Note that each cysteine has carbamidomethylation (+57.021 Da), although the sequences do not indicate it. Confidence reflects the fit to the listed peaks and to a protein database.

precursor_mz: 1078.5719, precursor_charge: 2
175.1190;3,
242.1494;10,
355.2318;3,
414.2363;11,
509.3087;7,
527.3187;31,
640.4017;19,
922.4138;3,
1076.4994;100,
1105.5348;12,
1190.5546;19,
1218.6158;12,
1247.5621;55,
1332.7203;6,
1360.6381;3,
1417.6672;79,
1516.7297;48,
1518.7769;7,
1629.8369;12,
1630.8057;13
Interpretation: TAIQLIVGLGNPGPEYEQTR - 0.99
Molecular formula: C95H154N26O31; Calculated monoisotopic mass: 2155.1273 Da; Explained intensity: 89%; Protein match: Peptidyl-tRNA hydrolase (pth, Q88PX8); Residues the ladder does not order: T1-Q4, P12-G13, P14-T19
Explained peaks: 175.1190 is y1; 242.1494 is internal-IQ; 355.2318 is internal-IQL; 414.2363 is b4; 509.3087 is b5-H2O; 527.3187 is b5; 640.4017 is b6; 922.4138 is y7; 1076.4994 is y9; 1190.5546 is y10; 1247.5621 is y11; 1360.6381 is y12; 1417.6672 is y13; 1516.7297 is y14; 1629.8369 is y15

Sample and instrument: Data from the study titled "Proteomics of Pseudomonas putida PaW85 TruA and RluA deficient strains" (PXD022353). Sample: Pseudomonas putida KT2440. Recorded for this sample: strain: PaW85 (KT2440 isogenic); material: whole cells; genotype: truA deletion; medium: M9 glucose + casamino acids; time: mid-log phase. Digested with trypsin. Mass spectrometer: LTQ Orbitrap XL.